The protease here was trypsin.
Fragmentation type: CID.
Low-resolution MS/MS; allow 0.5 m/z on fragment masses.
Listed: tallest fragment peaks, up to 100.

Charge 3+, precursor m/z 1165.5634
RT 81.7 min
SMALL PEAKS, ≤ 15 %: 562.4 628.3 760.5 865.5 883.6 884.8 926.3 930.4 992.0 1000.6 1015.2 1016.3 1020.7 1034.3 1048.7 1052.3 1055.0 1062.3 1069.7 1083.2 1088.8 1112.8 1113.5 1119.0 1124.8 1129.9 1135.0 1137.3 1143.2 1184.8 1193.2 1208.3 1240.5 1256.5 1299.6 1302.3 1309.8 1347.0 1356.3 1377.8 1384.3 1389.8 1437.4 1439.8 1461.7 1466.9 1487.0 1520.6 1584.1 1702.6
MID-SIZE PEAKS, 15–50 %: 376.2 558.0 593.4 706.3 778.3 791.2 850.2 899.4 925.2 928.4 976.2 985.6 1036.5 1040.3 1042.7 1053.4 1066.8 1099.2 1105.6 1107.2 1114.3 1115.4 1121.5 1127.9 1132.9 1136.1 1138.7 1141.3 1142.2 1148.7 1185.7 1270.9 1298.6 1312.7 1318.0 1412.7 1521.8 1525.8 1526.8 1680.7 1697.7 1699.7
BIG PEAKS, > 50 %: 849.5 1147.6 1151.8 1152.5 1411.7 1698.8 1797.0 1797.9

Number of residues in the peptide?
It contains 28 residues.

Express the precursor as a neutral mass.
3493.668 Da, found by subtracting 1.00728 from the m/z and multiplying the difference by 3.

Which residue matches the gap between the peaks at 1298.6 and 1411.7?
The gap comes to 113.1. The residue that fits is leucine or isoleucine (L/I), residue mass 113.1.

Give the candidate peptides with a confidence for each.
[TMT6plex]-VPNDC[Carbamidomethyl]LGEALINGDVPMEEATDFSEADK[TMT6plex] (almost certain)

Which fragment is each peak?
1797.0 (b15), 1411.7 (b11), 849.5 (b14^2+), 1698.8 (y13), 1042.7 (y17^2+), 1298.6 (b10), 1099.2 (y18^2+), 1699.7 (y13 isotope), 1185.7 (b9), 593.4 (b9^2+), 778.3 (y5), 985.6 (y16^2+ or b7), 1412.7 (b11 isotope), 899.4 (y14^2+ or b15^2+), 1525.8 (b12), 1697.7 (b14), 1526.8 (b12 isotope), 1680.7 (y13-H2O or b14-NH3), 928.4 (b6), 376.2 (y1), 562.4 (y3), 1584.1 (y27^2+), 1299.6 (b10 isotope)

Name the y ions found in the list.
y1, y3, y5, y13, y17, y18 and y27.